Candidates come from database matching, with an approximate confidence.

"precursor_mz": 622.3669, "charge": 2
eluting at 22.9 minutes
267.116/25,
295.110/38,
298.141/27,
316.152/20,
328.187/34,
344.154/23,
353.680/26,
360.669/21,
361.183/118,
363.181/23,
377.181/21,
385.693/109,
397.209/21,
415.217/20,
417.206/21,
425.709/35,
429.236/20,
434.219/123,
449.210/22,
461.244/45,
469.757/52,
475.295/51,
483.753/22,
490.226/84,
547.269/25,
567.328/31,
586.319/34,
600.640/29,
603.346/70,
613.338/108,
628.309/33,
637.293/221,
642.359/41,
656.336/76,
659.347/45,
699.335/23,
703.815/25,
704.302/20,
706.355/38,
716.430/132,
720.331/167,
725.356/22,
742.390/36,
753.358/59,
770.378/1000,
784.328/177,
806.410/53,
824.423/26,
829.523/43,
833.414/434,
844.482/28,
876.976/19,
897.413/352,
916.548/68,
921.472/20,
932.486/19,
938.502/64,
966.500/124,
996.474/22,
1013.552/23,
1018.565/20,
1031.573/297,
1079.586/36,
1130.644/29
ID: LVDSLIQGGTLK
ID confidence: 0.99
PTMs: none; Molecular formula: C55H98N14O18; Calculated monoisotopic mass: 1242.7184 Da; Explained intensity: 16%; Bonds covered: 7 of 11; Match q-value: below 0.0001; Residues the ladder does not order: G8-K12
Annotated peaks: 328.187 [b3] | 397.209 [b4-H2O] | 415.217 [b4] | 475.295 [y5] | 586.319 [y6-NH3] | 603.346 [y6] | 716.430 [y7] | 829.523 [y8] | 916.548 [y9] | 1013.552 [y10-H2O] | 1031.573 [y10] | 1130.644 [y11]
Likely co-fragmented peptide: AAIRDENPVLM(+15.99)FEGER/3 at m/z 621.64, with 361.183 [y3] | 490.226 [y4] | 637.293 [y5] | 656.336 [b6] | 770.378 [b7] | 784.328 [y6] | 897.413 [y7] | 966.500 [b9] | 1079.586 [b10]

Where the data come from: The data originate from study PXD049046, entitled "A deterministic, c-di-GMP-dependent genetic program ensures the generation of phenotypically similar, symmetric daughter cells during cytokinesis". Biological source: Myxococcus xanthus. Sample details: material: cells; treatment: biotin 100 µM and cephalexin 35 µg/ml; time: 4 h; medium: 1% CTT liquid medium; extract: streptavidin enrichment of biotinylated proteins, on-bead tryptic digest. The peptides come from proteins digested with trypsin. Fragment spectra were generated by HCD and measured on Orbitrap Exploris 480.